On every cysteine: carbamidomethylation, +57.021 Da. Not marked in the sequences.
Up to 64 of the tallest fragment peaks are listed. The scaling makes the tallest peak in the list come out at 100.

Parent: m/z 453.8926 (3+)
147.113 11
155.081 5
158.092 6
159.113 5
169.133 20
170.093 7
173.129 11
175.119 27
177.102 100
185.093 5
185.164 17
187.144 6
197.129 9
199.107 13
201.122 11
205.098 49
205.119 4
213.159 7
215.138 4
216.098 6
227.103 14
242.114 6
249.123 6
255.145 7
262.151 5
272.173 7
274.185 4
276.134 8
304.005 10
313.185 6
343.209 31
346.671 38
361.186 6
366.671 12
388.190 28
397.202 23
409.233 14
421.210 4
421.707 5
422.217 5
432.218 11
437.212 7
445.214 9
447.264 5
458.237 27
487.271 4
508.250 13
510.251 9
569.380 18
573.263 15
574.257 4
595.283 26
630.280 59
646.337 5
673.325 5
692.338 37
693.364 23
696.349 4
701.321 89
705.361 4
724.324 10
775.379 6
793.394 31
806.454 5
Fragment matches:
175.119 → y1 +R
409.233 → y3 +PH
205.119 → y3^2+
696.349 → y6 +GTE
793.394 → y7 +P
397.202 → y7^2+
510.251 → y9^2+ +PE
242.114 → b3 +SGP
158.092 → y1-NH3
775.379 → y7-H2O
388.190 → y7-H2O^2+
First choice: SGPVPEPGTEPHR
Est. probability: 0.99
Explained intensity: 16% | Bonds covered: 6 of 12 | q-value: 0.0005 | Protein's organism: Bos taurus | Observed mass: 1358.656 Da
Likely also present: GGTPSAFDR [z=2] - b3 216.098, y3 437.212, y4 508.250, y5 595.283, y6 692.338

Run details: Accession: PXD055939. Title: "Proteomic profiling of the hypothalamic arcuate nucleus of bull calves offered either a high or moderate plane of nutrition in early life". Source species: Bos taurus. Experimental condition: material: hypothalamic arcuate nucleus. Digestion: trypsin. Mass spectrometer: Q Exactive HF. Fragmentation method: HCD.